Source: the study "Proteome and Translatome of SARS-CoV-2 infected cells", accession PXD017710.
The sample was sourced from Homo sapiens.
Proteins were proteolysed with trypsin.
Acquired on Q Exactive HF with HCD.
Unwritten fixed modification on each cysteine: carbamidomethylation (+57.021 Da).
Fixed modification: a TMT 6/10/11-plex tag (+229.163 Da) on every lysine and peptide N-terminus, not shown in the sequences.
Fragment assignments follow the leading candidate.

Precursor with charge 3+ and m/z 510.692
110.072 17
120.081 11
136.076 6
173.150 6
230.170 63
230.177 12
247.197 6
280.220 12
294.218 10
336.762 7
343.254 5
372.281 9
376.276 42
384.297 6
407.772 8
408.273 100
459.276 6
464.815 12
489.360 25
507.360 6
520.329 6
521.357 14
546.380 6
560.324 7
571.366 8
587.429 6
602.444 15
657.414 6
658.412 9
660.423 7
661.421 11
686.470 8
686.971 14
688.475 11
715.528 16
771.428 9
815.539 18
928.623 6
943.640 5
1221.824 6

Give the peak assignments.
376.28 (y1+), 489.36 (y2+), 602.44 (y3+), 715.53 (y4+), 943.64 (y6+), 587.43 (b1+), 294.22 (b1++), 815.54 (b3+), 408.27 (b3++), 928.62 (b4+), 464.82 (b4++), 521.36 (b5++), 230.17 (whole tag)

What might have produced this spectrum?
KIDILLK - secure, 99%

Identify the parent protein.
Ubiquitin-like protein ATG12 (ATG12, O94817), residues 54 to 60.

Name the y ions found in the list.
y1, y2, y3, y4 and y6.

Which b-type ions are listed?
b1, b3, b4 and b5.